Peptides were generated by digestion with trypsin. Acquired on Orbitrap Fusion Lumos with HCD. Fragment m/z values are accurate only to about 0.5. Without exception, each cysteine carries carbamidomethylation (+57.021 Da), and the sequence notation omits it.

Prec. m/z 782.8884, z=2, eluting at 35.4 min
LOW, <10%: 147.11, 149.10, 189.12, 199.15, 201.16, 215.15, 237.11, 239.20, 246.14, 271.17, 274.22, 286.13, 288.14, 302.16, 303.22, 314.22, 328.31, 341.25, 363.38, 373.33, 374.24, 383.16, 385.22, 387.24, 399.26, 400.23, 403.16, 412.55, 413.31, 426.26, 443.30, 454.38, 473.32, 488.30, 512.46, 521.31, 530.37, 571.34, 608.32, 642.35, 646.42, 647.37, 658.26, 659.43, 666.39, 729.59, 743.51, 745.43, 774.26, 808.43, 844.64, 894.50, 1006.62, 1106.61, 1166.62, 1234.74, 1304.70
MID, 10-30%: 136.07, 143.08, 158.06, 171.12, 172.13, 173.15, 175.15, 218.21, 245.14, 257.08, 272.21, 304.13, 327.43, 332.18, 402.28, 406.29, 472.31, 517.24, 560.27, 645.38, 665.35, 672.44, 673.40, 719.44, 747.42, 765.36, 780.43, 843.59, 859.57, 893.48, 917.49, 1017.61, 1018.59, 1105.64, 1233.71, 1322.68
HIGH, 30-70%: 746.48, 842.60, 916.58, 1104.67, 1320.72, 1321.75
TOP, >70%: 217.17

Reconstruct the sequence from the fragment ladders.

For the precursor at m/z 782.8884 in charge state 2+, the neutral mass is 1563.762 Da.

For the y series, read from the C-terminus and start from water plus a proton (19.018):
y1 175.15: +156.13 = R
y2 274.22: +99.07 = V
y3 402.28: +128.06 = K/Q
y4 517.24: +114.96 = D
y5 645.38: +128.14 = K/Q
y6 746.48: +101.10 = T
y7 859.57: +113.09 = L/I
y8 916.58: +57.01 = G
y9 1017.61: +101.03 = T
y10 1104.67: +87.06 = S
y11 1233.71: +129.04 = E
y12 1320.72: +87.01 = S
Final y -> MH+: 244.05 = maybe D + E, or F + P, or L/I + M, or M(+15.99) + P; order not shown

b ions read from the N-terminal end; the starting point is a proton (1.007):
b2 245.14: +244.13 = maybe D + E, or F + P, or L/I + M, or M(+15.99) + P; order not shown
b3 332.18: +87.04 = S

Partial sequence: <244.13>SESTGLT(K/Q)D(K/Q)VR. L = Leu or Ile.

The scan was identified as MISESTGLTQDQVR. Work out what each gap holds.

MI accounts for the 244.13 gap (calc. 244.125).
Whole peptide: calculated 1563.756 Da, measured 1563.762.

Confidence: 99%
Fragment annotation: 175.15 -> y1 | 217.17 -> a2 | 245.14 -> b2 | 274.22 -> y2 | 314.22 -> b3-H2O | 332.18 -> b3 | 385.22 -> y3-NH3 | 402.28 -> y3 | 443.30 -> b4-H2O | 517.24 -> y4 | 530.37 -> b5-H2O | 645.38 -> y5 | 746.48 -> y6 | 747.42 -> y6 M+1 | 859.57 -> y7 | 916.58 -> y8 | 917.49 -> y8 M+1 | 1017.61 -> y9 | 1018.59 -> y9 M+1 | 1104.67 -> y10 | 1105.64 -> y10 M+1 | 1233.71 -> y11 | 1234.74 -> y11 M+1 | 1320.72 -> y12 | 1321.75 -> y12 M+1